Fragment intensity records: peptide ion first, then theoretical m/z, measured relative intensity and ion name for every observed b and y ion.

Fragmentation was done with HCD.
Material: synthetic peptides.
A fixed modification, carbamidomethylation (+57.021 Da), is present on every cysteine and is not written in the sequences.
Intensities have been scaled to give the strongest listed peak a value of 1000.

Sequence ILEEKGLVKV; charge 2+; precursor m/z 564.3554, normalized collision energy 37
(118.086 470) = y1; (227.175 920) = b2; (246.181 1000) = y2; (345.250 170) = y3; (356.218 180) = b3
(451.271 140) = y8++; (507.813 170) = y9++; (515.355 300) = y5; (643.450 320) = y6; (670.377 650) = b6
(772.493 450) = y7; (783.461 250) = b7; (882.529 150) = b8; (901.535 980) = y8; (1014.619 580) = y9

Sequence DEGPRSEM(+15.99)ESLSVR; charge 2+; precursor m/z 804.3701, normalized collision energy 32
(175.119 328) = y1; (245.077 52) = b2; (274.187 69) = y2; (361.219 69) = y3; (474.303 34) = y4
(555.252 52) = b5; (561.336 241) = y5; (567.722 34) = b10++; (682.335 638) = y12++; (690.378 52) = y6
(746.857 1000) = y13++; (771.327 69) = b7; (1047.405 34) = b9; (1053.488 86) = y9; (1134.437 34) = b10
(1247.521 52) = b11

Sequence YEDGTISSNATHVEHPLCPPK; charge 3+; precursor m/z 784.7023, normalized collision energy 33
(147.113 70) = y1; (244.166 230) = y2; (293.113 380) = b2; (341.218 1000) = y3; (356.197 20) = y6++
(408.140 140) = b3; (501.249 180) = y4; (607.311 80) = y10++; (657.835 20) = y11++; (693.353 30) = y12++
(711.386 330) = y6; (750.375 80) = y13++; (793.891 120) = y14++; (837.407 470) = y15++; (848.445 100) = y7
(893.949 180) = y16++; (944.473 20) = y17++; (972.983 120) = y18++; (977.487 110) = y8; (1030.497 270) = y19++
(1076.556 120) = y9; (1095.018 20) = y20++; (1314.662 30) = y11

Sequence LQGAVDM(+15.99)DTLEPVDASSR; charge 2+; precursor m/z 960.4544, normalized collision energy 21
(242.150 100) = b2; (349.183 100) = y3; (420.220 200) = y4; (469.277 100) = b5; (535.247 100) = y5
(731.368 1000) = y7; (839.883 200) = y16++; (860.411 300) = y8; (973.495 100) = y9; (1060.498 100) = b10
(1189.541 500) = b11; (1451.632 200) = y13

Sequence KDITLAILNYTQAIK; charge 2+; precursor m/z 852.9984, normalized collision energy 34
(147.113 585) = y1; (244.129 971) = b2; (260.197 343) = y2; (331.234 429) = y3; (357.213 886) = b3
(458.261 343) = b4; (459.293 328) = y4; (560.340 529) = y5; (571.345 314) = b5; (573.332 57) = b10++
(623.856 71) = b11++; (624.372 286) = y11++; (642.382 529) = b6; (723.404 429) = y6; (755.466 557) = b7
(837.446 600) = y7; (868.550 229) = b8; (950.531 957) = y8; (982.593 200) = b9; (1063.615 571) = y9
(1134.652 1000) = y10; (1145.656 86) = b10; (1246.704 71) = b11; (1247.736 357) = y11; (1348.783 343) = y12
(1445.800 86) = b13; (1576.895 114) = y14

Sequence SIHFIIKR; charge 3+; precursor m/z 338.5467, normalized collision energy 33
(175.119 659) = y1; (201.123 34) = b2; (208.653 23) = y3++; (265.195 23) = y4++; (303.214 443) = y2
(338.182 341) = b3; (338.729 45) = y5++; (407.258 534) = y6++; (416.298 489) = y3; (485.251 125) = b4
(529.382 739) = y4; (598.335 23) = b5; (676.450 1000) = y5; (813.509 23) = y6

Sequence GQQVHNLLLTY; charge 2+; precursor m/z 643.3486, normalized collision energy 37
(182.081 1000) = y1; (186.087 180) = b2; (283.129 850) = y2; (314.146 170) = b3; (389.204 80) = b7++
(413.214 80) = b4; (445.746 40) = b8++; (550.273 200) = b5; (664.316 450) = b6; (777.400 750) = b7
(890.484 610) = b8; (1003.568 90) = b9

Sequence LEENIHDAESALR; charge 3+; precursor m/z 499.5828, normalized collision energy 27
(175.119 30) = y1; (243.134 240) = b2; (288.203 10) = y2; (359.240 10) = y3; (368.685 10) = b6++
(426.198 20) = b7++; (446.272 90) = y4; (449.723 230) = y8++; (486.219 30) = b4; (506.265 80) = y9++
(563.286 150) = y10++; (575.315 60) = y5; (605.273 10) = b11++; (627.807 1000) = y11++; (646.352 120) = y6
(692.329 930) = y12++; (761.379 240) = y7; (898.438 210) = y8; (1011.522 20) = y9

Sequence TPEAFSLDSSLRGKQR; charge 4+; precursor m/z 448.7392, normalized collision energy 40
(175.119 470) = y1; (199.108 340) = b2; (253.165 30) = y6+++; (303.178 60) = y2; (311.186 20) = y8+++
(322.701 40) = y5++; (328.150 270) = b3; (379.243 100) = y6++; (399.187 260) = b4; (422.759 260) = y7++
(431.272 30) = y3; (466.275 1000) = y8++; (488.294 170) = y4; (523.789 860) = y9++; (546.256 60) = b5
(580.331 120) = y10++; (623.847 70) = y11++; (633.288 40) = b6; (732.900 10) = y13++

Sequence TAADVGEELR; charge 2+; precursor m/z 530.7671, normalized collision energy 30
(173.092 870) = b2; (175.119 150) = y1; (244.129 150) = b3; (288.203 130) = y2; (351.693 40) = y6++
(359.156 280) = b4; (417.246 70) = y3; (444.725 20) = y8++; (458.225 60) = b5; (480.243 10) = y9++
(546.288 80) = y4; (603.310 1000) = y5; (644.289 10) = b7; (702.378 450) = y6; (817.405 470) = y7
(888.442 930) = y8; (959.479 60) = y9